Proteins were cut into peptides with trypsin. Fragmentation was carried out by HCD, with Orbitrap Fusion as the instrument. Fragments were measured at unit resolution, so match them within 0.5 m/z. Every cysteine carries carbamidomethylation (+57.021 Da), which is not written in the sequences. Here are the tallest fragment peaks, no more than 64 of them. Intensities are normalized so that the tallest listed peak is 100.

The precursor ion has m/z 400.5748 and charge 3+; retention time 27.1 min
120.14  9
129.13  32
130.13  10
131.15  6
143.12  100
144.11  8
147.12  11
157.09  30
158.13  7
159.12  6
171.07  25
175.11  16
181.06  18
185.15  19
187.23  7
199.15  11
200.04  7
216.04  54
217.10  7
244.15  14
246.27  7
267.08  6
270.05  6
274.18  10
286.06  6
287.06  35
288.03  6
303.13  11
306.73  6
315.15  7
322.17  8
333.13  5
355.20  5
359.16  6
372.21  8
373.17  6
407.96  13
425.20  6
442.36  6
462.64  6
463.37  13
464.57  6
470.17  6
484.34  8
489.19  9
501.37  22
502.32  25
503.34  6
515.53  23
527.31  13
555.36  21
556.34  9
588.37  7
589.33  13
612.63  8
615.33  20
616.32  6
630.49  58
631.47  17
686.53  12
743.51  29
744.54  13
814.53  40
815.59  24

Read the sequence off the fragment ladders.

The precursor m/z of 400.5748 at charge 3+ translates to a neutral mass of 1198.703 Da.

y fragments, read from the C-terminus, starting with one water and one proton (19.018):
y1 147.12: +128.10 = K/Q
y2 303.13: +156.01 = R
y4 501.37: +198.24 = a gap consistent with P + T, or V + V
y5 630.49: +129.12 = E
y6 743.51: +113.02 = L/I
y7 814.53: +71.02 = A
The gap from the last y ion to the whole peptide (MH+) is 385.18, which corresponds to an unread stretch

Reading, N- to C-terminus: <385.18>ALE<198.24>R(K/Q) (unresolved stretches are given as masses). Any L could be I.

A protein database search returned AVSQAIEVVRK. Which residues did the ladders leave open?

385.18: AVSQ, 385.196 by calculation
198.24: VV, 198.137 by calculation
The whole peptide comes to 1198.703 Da, against 1198.703 measured.

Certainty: 0.99
Annotated peaks:
- a2, 143.12
- y5, 630.49
- y7, 814.53
- y1-H2O, 129.13
- y6, 743.51
- b2, 171.07
- y7 isotope, 815.59
- y9²⁺, 515.53
- y4, 501.37
- y5 isotope, 631.47
- b10²⁺, 527.31
- y7²⁺, 407.96
- y6 isotope, 744.54
- y2, 303.13
- y1, 147.12
- y6²⁺, 372.21
- y4-NH3, 484.34
- y5-H2O²⁺, 306.73